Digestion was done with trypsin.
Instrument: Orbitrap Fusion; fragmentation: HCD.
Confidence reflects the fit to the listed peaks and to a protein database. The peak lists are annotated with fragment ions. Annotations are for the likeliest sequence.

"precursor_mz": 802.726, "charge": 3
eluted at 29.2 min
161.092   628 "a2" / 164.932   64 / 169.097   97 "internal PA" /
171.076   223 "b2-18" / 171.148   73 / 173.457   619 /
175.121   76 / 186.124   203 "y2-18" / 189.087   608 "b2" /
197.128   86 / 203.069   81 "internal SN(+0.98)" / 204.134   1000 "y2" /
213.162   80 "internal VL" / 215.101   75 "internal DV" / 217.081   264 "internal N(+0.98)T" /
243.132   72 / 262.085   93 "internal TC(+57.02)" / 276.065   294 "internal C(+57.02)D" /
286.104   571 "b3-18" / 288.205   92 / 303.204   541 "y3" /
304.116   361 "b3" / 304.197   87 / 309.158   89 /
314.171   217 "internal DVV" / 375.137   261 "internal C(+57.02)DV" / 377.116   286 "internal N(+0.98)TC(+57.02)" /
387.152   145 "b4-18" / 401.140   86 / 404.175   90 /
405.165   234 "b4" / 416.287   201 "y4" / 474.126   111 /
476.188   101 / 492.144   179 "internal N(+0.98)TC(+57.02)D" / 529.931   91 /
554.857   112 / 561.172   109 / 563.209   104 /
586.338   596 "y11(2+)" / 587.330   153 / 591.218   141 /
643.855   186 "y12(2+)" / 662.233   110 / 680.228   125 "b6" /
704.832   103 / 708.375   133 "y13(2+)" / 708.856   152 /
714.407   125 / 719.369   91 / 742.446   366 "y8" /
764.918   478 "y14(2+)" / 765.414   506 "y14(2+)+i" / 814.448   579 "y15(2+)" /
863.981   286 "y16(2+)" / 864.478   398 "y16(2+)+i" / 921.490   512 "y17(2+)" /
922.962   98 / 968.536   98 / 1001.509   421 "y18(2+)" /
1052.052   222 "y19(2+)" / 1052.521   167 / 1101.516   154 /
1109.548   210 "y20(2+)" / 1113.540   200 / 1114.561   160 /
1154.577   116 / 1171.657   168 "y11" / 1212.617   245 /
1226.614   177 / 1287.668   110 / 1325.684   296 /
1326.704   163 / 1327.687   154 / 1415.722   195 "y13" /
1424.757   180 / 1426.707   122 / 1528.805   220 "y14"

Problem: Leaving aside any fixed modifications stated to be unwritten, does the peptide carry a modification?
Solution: Yes. What should be reported: deamidation on N3, carbamidomethylation on C5 and carbamidomethylation on C12.

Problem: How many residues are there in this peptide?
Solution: The peptide is 22 residues long.

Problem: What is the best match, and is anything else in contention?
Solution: TSN(+0.98)TC(+57.02)DVVLEDC(+57.02)RIPASALVGK
Conf.: 98%